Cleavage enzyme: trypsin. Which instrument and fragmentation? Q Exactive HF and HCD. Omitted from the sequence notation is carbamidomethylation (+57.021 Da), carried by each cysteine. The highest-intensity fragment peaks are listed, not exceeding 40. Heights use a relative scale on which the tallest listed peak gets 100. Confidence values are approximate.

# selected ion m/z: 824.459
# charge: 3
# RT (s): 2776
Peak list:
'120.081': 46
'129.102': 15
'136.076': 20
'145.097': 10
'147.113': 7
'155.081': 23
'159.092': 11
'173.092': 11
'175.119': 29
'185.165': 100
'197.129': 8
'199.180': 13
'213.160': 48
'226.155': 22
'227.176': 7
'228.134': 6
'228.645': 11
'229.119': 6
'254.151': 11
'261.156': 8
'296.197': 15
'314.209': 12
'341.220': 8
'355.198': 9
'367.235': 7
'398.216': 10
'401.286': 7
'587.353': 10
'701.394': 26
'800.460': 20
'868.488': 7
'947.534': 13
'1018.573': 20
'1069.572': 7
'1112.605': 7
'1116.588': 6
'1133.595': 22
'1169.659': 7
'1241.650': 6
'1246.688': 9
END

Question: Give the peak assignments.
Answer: 175.119 y1 +R; 401.286 y3 +LI; 587.353 y5 +GE; 701.394 y6 +N; 800.460 y7 +V; 947.534 y8 +F; 1018.573 y9 +A; 1133.595 y10 +D; 1246.688 y11 +I; 213.160 b2 +VL; 314.209 b3 +T; 1112.605 b11; 296.197 b3-H2O; 367.235 b4-H2O; 185.165 a2; 145.097 int(TA-CO); 155.081 int(TA-H2O); 173.092 int(TA); 199.180 int(II-CO); 227.176 int(II); 229.119 int(ID); 120.081 imm(F)

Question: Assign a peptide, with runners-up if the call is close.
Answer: VLTASGALRDQIIDAFVNGELIR
Confidence: 99%
Alternatives: none in contention

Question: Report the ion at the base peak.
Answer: The peak at m/z 185.165 belongs to a2, i.e. the first 2 residues (VL), charge 1+, minus CO.

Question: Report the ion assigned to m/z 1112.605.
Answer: m/z 1112.605, ion b11, the first 11 residues (VLTASGALRDQ), charge 1+.

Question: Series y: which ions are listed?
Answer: y1, y3, y5, y6, y7, y8, y9, y10 and y11.

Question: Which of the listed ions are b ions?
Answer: b2, b3 and b11.